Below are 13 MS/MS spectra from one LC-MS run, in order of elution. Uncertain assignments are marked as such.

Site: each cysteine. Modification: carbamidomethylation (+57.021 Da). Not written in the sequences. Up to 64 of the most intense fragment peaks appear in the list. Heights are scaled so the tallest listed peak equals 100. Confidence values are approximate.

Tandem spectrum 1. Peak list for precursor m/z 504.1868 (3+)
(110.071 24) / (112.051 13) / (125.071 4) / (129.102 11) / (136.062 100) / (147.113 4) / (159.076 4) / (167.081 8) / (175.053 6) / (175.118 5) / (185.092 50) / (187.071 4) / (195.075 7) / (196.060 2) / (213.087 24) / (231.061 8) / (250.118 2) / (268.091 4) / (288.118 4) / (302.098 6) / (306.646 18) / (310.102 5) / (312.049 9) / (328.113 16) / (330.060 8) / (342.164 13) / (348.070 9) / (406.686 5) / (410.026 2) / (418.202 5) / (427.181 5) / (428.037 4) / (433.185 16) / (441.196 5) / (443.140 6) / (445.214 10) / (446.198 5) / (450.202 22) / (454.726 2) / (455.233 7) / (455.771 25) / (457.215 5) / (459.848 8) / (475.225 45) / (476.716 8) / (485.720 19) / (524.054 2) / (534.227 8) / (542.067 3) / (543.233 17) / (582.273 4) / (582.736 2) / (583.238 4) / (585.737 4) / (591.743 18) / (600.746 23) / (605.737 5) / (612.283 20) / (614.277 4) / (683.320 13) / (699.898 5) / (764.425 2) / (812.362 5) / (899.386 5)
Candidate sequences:
* DPDDASEAHGS(ph)SSR - 40%
* DPDDASEAHGSSS(ph)R - 30%
* DPDDASEAHGSS(ph)SR - 25%
Too few site-determining ions to place the modification firmly.
Peak assignments (top candidate):
mz,ion
110.071,imm(H)
159.076,internal-AS
175.118,y1
185.092,a2
187.071,internal-DA
195.075,b2-H2O
213.087,b2
231.061,internal-DD
288.118,internal-ASE
302.098,internal-DDA
306.646,y6-H3PO4²⁺
310.102,b3-H2O
328.113,b3
342.164,y7-H3PO4²⁺
406.686,y8-H3PO4²⁺
418.202,y4-H3PO4
443.140,b4
450.202,y9-H3PO4²⁺
475.225,y5-H3PO4
485.720,y10-H3PO4²⁺
543.233,y11-H3PO4²⁺
600.746,y12-H3PO4²⁺
612.283,y6-H3PO4
683.320,y7-H3PO4
812.362,y8-H3PO4
899.386,y9-H3PO4

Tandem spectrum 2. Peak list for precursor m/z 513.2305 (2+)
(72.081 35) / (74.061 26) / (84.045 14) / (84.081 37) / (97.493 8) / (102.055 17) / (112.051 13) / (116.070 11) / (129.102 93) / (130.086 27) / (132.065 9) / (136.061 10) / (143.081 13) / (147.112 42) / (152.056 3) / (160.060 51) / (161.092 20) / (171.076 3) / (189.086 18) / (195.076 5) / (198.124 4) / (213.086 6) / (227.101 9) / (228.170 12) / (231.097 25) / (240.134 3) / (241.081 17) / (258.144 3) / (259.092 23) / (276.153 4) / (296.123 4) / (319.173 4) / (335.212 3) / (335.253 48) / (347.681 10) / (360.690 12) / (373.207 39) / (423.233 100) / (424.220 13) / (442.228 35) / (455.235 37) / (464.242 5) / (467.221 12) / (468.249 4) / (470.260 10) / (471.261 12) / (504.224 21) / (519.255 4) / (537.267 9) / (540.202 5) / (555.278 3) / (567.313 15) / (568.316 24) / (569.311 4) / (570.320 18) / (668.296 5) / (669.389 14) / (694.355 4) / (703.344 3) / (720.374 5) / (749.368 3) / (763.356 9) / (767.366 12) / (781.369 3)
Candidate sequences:
* EEVKS(ph)PEK - 99%
Modified residues: phosphorylation on S5
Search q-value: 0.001
Peak assignments:
mz,ion
72.081,imm(V)
84.045,imm(E-H2O)
84.081,imm(K-NH3)
102.055,a1
129.102,y1-H2O
130.086,y1-NH3
147.112,y1
231.097,a2
241.081,b2-H2O
258.144,y2-H2O
259.092,b2
276.153,y2
373.207,y3
442.228,y4-H3PO4
464.242,prec-H3PO4²⁺
468.249,b4-H2O
504.224,prec-H2O²⁺
540.202,y4
555.278,b5-H3PO4
570.320,y5-H3PO4
668.296,y5
669.389,y6-H3PO4
749.368,y6-H2O
767.366,y6
781.369,b7-H3PO4

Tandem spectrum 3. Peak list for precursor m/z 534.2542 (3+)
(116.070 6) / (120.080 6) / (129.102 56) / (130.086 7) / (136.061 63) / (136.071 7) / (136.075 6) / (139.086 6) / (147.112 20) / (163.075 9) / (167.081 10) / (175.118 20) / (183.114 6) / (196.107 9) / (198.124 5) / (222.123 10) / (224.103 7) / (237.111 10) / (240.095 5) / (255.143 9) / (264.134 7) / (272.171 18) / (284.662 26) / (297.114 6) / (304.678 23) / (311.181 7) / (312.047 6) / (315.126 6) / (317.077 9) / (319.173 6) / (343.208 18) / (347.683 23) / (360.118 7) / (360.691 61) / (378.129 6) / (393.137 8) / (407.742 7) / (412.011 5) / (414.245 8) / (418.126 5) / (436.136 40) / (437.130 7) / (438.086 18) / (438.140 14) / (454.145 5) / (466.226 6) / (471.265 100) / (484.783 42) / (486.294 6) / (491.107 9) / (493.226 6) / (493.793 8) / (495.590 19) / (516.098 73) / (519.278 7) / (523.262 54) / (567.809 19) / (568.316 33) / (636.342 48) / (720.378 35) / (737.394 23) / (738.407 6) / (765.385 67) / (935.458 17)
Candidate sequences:
* GPRPDLETS(ph)PGAAPR - 95%
* GPRPDLET(ph)SPGAAPR - 5%
Too few site-determining ions to place the modification firmly.
Modified residues: phosphorylation on S9
Peak assignments (top candidate):
mz,ion
175.118,y1
196.107,b4-NH3²⁺
255.143,y2-NH3
272.171,y2
284.662,y6²⁺
311.181,b3
319.173,y7-H3PO4²⁺
343.208,y3
414.245,y4
471.265,y5
523.262,b5
568.316,y6
636.342,b6
737.394,a7
765.385,b7
935.458,b9-H3PO4

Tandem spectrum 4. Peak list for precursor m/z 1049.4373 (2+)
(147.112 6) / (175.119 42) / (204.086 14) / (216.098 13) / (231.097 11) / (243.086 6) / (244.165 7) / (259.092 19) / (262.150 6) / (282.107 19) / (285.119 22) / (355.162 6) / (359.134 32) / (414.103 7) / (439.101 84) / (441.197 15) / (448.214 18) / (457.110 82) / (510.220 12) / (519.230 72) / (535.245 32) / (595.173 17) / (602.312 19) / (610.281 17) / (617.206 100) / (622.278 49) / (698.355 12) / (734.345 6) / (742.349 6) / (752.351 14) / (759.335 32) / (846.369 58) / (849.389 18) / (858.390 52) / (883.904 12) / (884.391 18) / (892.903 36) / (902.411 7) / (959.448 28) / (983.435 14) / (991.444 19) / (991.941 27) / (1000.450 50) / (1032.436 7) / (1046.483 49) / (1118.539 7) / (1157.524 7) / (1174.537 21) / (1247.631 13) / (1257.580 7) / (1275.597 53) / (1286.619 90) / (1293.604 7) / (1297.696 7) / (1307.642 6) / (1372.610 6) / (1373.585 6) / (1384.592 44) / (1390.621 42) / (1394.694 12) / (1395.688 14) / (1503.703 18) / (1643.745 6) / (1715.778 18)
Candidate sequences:
* TNS(ph)PDLDTQSLSHSSGTDR - 99%
Modified residues: phosphorylation on S3
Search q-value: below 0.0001
Peak assignments:
mz,ion
175.119,y1
216.098,b2
285.119,b3-H3PO4
441.197,internal-PDLD
448.214,y4
535.245,y5
595.173,b5
610.281,b6-H3PO4
622.278,y6
752.351,y14²⁺
759.335,y7
846.369,y8
849.389,y16-H2O²⁺
858.390,y16²⁺
892.903,y17-H3PO4²⁺
959.448,y9
1000.450,prec-H3PO4²⁺
1046.483,y10
1157.524,y11-NH3
1174.537,y11
1257.580,y12-H2O
1275.597,y12
1372.610,y13-H2O
1373.585,y13-NH3
1390.621,y13
1503.703,y14
1715.778,y16

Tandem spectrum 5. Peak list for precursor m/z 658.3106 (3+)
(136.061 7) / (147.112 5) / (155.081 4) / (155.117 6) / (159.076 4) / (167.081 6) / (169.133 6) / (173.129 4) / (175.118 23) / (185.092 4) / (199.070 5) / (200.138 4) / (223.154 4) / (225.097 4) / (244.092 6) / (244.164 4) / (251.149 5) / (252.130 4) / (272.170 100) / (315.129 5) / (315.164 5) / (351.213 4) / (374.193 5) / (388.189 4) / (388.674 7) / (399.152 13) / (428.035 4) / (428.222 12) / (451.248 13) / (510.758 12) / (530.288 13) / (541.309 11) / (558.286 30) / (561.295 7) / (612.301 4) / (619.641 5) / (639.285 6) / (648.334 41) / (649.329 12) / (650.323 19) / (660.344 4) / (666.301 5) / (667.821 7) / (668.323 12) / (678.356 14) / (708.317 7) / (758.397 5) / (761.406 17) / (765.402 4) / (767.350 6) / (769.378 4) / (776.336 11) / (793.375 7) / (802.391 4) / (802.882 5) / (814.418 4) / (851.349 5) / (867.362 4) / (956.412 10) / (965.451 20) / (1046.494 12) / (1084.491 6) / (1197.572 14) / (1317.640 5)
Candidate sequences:
* KGESGVPGEDAGLHLSS(ph)PR - 85%
Modified residues: phosphorylation on S17
Peak assignments:
mz,ion
155.081,internal-PG
175.118,y1
223.154,internal-LH-CO
244.092,internal-DAG
251.149,internal-LH
272.170,y2
315.164,b3
388.674,y6²⁺
399.152,internal-PGED
428.222,y4-H3PO4
530.288,a6
541.309,y5-H3PO4
558.286,b6
639.285,y5
667.821,b14²⁺
708.317,y13²⁺
776.336,y6
802.391,b17-H3PO4²⁺
1084.491,b12
1197.572,b13
1317.640,y13-H3PO4

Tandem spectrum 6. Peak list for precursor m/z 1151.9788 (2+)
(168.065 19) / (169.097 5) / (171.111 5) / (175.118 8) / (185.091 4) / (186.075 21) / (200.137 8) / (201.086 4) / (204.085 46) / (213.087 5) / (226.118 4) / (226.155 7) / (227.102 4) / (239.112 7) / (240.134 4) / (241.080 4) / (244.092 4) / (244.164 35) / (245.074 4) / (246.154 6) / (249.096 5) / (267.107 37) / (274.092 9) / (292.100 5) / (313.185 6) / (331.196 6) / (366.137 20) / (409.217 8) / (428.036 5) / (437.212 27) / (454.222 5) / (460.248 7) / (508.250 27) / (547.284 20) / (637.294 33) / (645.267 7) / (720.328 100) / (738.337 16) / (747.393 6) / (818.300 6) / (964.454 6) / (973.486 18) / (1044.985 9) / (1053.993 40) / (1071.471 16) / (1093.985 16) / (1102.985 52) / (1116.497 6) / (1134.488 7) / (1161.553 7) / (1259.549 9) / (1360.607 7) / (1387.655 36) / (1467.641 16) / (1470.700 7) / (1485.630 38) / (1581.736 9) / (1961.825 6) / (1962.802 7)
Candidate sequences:
* HEGLAET(ph)PETSPESLSFS(ph)PK - 70%
* HEGLAET(ph)PETSPESLS(ph)FSPK - 15%
* HEGLAETPETS(ph)PESLSFS(ph)PK - 5%
Too few site-determining ions to place the modification firmly.
Peak assignments (top candidate):
mz,ion
171.111,internal-GL
185.091,internal-SP
201.086,internal-AE
226.155,y2-H2O
227.102,internal-PE
239.112,a2
244.164,y2
249.096,b2-H2O
267.107,b2
313.185,y3-H3PO4
409.217,a4
437.212,b4
460.248,y4-H3PO4
508.250,b5
547.284,y5-H3PO4
637.294,b6
645.267,y5
720.328,b7-H3PO4
747.393,y7-H3PO4
818.300,b7
973.486,y9-H3PO4
1071.471,y9
1102.985,prec-H3PO4²⁺
1134.488,b11-H3PO4
1259.549,y11
1360.607,b13-H3PO4
1387.655,y13-H3PO4
1467.641,y13-H2O
1485.630,y13
1961.825,b18-H3PO4
1962.802,y17-NH3

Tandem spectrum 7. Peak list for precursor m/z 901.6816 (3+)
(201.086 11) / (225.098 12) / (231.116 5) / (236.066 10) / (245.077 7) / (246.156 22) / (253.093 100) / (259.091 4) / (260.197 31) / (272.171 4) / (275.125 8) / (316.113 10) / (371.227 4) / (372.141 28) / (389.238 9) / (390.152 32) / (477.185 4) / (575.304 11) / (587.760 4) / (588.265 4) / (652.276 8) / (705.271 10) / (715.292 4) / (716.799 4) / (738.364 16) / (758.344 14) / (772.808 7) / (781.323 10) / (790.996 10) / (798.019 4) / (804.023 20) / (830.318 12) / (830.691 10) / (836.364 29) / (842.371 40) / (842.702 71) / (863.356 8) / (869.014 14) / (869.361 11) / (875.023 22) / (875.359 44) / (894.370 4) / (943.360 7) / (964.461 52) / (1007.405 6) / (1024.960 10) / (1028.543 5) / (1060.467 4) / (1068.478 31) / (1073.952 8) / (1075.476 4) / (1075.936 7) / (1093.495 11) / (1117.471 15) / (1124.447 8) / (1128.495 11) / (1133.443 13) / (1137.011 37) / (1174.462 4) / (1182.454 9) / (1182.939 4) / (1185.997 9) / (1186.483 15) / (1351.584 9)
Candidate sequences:
* DHHS(ph)THYRAS(ph)EEEPEYGEEIK - 45%
* DHHSTHY(ph)RAS(ph)EEEPEYGEEIK - 20%
* DHHS(ph)T(ph)HYRASEEEPEYGEEIK - 10%
* DHHS(ph)THY(ph)RASEEEPEYGEEIK - 10%
Too few site-determining ions to place the modification firmly.
Peak assignments (top candidate):
mz,ion
225.098,a2
253.093,b2
260.197,y2
316.113,internal-GEE
371.227,y3-H2O
372.141,b3-H2O
389.238,y3
390.152,b3
575.304,y5
705.271,internal-PEYGEE
738.364,y6
869.014,prec-H3PO4³⁺
964.461,y8
1024.960,y17-H3PO4²⁺
1073.952,y17²⁺
1093.495,y9
1351.584,y11

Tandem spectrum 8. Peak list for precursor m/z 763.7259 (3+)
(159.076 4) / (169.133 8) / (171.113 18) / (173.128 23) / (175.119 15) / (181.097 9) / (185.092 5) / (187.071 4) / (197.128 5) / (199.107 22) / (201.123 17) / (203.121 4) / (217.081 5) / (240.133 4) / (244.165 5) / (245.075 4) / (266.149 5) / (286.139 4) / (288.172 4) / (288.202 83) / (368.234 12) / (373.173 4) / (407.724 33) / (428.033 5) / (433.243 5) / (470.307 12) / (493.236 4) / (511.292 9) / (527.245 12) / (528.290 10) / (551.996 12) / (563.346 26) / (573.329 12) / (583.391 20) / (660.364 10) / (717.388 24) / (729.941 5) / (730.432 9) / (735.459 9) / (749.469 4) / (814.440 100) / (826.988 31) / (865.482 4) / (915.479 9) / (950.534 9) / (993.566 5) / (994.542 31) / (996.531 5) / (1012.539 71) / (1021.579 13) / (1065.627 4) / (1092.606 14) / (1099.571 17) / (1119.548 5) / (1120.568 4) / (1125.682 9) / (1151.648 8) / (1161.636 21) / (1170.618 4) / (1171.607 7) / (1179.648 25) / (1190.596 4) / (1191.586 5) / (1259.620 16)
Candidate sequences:
* TVIRLPS(ph)GSGAASPTPGSAVDIR - 60%
* TVIRLPSGS(ph)GAASPTPGSAVDIR - 40%
Too few site-determining ions to place the modification firmly.
Peak assignments (top candidate):
mz,ion
159.076,internal-AS
171.113,internal-AV
173.128,a2
175.119,y1
181.097,internal-PT-H2O
185.092,internal-SP
199.107,internal-PT
201.123,b2
286.139,internal-SPT
288.202,y2
373.173,internal-SAVD
407.724,y8²⁺
470.307,b4
511.292,b11-H3PO4²⁺
527.245,internal-PGSAVD
573.329,y5
583.391,b5
660.364,y6
717.388,y7
749.469,b7-H3PO4
814.440,y8
915.479,y9
950.534,b10-H3PO4
1012.539,y10
1021.579,b11-H3PO4
1092.606,b12-H3PO4
1099.571,y11
1119.548,b11
1170.618,y12
1179.648,b13-H3PO4
1190.596,b12
1259.620,b13-H2O

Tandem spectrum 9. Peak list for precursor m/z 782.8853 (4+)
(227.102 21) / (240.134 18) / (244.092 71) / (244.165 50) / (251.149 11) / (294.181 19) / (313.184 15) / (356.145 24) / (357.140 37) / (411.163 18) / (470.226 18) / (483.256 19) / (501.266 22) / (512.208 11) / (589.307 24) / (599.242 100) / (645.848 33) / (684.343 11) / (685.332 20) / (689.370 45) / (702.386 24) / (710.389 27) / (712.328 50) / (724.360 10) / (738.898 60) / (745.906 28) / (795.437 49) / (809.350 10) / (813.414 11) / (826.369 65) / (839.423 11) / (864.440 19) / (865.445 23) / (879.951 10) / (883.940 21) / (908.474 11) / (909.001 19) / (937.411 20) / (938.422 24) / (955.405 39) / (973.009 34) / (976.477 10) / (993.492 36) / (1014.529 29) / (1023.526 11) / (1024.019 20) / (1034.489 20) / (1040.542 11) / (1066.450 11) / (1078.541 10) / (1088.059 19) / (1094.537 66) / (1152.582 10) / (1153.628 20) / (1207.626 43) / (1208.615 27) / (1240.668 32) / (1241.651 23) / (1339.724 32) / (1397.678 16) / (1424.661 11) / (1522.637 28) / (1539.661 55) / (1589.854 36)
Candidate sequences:
* VSIQSRPGSSQLVHIPEETQENISTS(ph)PK - 98%
Modified residues: phosphorylation on S26
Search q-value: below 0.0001
Peak assignments:
mz,ion
227.102,internal-PE
244.092,internal-EN
244.165,y2
251.149,internal-HI
313.184,y3-H3PO4
356.145,internal-PEE
411.163,y3
501.266,y5-H3PO4
512.208,y4
599.242,y5
712.328,y6
738.898,b14²⁺
795.437,b15²⁺
809.350,y7-NH3
826.369,y7
908.474,b17²⁺
937.411,y8-H2O
955.405,y8
973.009,b18²⁺
1014.529,b19-H2O²⁺
1023.526,b19²⁺
1024.019,b19²⁺ 13C
1066.450,y9-NH3
1078.541,b20-H2O²⁺
1240.668,b12
1339.724,b13
1522.637,y13-NH3
1539.661,y13
1589.854,b15

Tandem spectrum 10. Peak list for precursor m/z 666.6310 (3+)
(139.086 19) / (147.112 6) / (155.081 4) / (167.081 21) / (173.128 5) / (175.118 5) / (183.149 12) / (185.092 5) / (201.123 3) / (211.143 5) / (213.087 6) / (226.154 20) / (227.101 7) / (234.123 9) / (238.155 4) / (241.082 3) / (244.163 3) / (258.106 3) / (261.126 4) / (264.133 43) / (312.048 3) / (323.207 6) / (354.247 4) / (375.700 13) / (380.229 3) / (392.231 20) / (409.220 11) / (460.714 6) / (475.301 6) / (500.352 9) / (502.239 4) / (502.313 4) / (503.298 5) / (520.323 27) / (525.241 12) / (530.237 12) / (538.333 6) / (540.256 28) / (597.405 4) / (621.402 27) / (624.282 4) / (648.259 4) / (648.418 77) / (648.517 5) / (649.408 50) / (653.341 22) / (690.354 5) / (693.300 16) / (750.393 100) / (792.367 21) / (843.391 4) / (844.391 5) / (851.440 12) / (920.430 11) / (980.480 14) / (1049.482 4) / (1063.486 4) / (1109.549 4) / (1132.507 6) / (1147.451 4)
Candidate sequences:
* S(ph)PPEHYVQETPLMFSR - 99%
Modified residues: phosphorylation on S1
Peak assignments:
mz,ion
167.081,b2-H3PO4
175.118,y1
183.149,internal-PL-CO
211.143,internal-PL
227.101,internal-PE
258.106,internal-QE
264.133,b3-H3PO4
375.700,y6²⁺
409.220,y3
460.714,b8-H3PO4²⁺
525.241,b9-H3PO4²⁺
530.237,b5-H3PO4
540.256,y4
624.282,b11-H3PO4²⁺
653.341,y5
693.300,b6-H3PO4
750.393,y6
792.367,b7-H3PO4
851.440,y7
920.430,b8-H3PO4
980.480,y8
1147.451,b9

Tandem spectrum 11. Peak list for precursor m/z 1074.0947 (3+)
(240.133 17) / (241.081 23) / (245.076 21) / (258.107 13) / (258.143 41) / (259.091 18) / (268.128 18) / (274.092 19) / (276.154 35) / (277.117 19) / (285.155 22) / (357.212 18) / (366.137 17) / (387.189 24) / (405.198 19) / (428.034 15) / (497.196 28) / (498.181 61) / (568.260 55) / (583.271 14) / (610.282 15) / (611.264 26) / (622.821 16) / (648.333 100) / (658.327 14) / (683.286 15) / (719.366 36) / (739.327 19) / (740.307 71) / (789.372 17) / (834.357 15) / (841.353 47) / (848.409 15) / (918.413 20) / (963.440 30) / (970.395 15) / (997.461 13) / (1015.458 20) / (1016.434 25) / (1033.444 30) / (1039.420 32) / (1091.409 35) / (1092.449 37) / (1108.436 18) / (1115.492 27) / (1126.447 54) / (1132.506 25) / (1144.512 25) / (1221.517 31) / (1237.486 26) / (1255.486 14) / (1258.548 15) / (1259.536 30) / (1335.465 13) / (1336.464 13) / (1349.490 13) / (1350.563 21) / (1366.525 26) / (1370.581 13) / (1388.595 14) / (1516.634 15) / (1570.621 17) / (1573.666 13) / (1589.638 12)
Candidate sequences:
* (pyro)-QREMLM(ox)EDVGS(ph)EEEQEEEDEAPFQEK - 65%
* (pyro)-QREM(ox)LMEDVGS(ph)EEEQEEEDEAPFQEK - 25%
Too few site-determining ions to place the modification firmly.
Peak assignments (top candidate):
mz,ion
258.143,y2-H2O
276.154,y2
387.189,y3-NH3
611.264,y10²⁺
648.333,y5
719.366,y6
848.409,y7
963.440,y8
1221.517,y10
1350.563,y11
1589.638,y13-H2O
Likely interfering peptide: QGVDDIEKFEDEGAGFEES(ph)SETGDYEEK, 3+, precursor 1073.76. Ions: b3 285.155, y3 405.198, y4 568.260, y5 683.286, y6 740.307, y7 841.353, y8 970.395

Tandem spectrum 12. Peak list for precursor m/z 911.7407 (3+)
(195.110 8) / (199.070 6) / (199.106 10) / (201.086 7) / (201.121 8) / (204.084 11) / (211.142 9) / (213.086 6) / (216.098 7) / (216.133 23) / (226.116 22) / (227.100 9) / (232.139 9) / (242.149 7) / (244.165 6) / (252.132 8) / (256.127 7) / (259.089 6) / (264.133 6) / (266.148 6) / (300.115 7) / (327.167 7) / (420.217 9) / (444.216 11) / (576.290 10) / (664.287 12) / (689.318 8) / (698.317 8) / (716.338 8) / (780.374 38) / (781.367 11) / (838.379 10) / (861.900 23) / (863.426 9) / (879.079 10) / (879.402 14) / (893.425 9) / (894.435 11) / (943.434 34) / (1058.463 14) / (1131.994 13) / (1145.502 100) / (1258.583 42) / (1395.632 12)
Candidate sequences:
* ASSKNDLQS(ph)PTEHISDYGFGGVMGR - 60%
* AS(ph)SKNDLQSPTEHISDYGFGGVMGR - 15%
* ASS(ph)KNDLQSPTEHISDYGFGGVMGR - 15%
Too few site-determining ions to place the modification firmly.
Peak assignments (top candidate):
mz,ion
199.106,internal-PT
201.121,internal-IS
216.133,internal-SK
232.139,y2
242.149,internal-LQ
576.290,y6
689.318,b13-H3PO4²⁺
698.317,y13²⁺
780.374,y8
838.379,b15²⁺
861.900,y16²⁺
879.079,prec-H3PO4³⁺
943.434,y9
1058.463,y10
1145.502,y11
1258.583,y12
1395.632,y13

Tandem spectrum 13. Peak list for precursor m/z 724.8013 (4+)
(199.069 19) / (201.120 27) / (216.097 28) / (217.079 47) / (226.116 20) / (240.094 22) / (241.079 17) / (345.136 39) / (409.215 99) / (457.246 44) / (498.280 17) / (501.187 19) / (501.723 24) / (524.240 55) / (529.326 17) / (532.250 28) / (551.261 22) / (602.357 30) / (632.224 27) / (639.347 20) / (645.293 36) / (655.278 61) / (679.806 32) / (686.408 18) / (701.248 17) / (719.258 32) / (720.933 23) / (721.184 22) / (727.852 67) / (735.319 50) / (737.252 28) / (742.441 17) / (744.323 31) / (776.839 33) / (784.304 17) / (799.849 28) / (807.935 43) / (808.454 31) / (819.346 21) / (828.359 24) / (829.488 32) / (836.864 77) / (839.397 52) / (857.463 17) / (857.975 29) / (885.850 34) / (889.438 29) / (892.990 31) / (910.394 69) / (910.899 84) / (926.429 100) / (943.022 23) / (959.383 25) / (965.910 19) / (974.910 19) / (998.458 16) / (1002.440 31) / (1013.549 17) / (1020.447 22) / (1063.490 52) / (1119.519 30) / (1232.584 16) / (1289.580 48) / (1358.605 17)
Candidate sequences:
* SEQSSMSIEFGQES(ph)PEHSLAMDFSR - 99%
Modified residues: phosphorylation on S14
Peak assignments:
mz,ion
199.069,b2-H2O
201.120,internal-SI
216.097,internal-QS
217.079,b2
345.136,b3
409.215,y3
501.187,b5-H2O
524.240,y4
532.250,y9²⁺
632.224,b6-H2O
645.293,y11²⁺
655.278,y5
679.806,y12-H3PO4²⁺
719.258,b7-H2O
744.323,y13-H3PO4²⁺
784.304,y13-H2O²⁺
836.864,y15-H3PO4²⁺
839.397,y7
885.850,y15²⁺
910.394,y16-H3PO4²⁺
910.899,y16-H3PO4²⁺ 13C
926.429,y8
959.383,y16²⁺
974.910,y17-H3PO4²⁺
1063.490,y9
1289.580,y11
1358.605,y12-H3PO4

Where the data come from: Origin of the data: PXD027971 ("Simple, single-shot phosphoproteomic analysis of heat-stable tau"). The study covers Macaca mulatta and Rattus norvegicus. Sample details: material: dorsolateral prefrontal cortex; time: 15.5 years of age; age group: young; extract: heat-stable fraction, TiO2 phosphopeptide enrichment. Peptides were generated by digestion with trypsin. Mass spectrometer used: Q Exactive.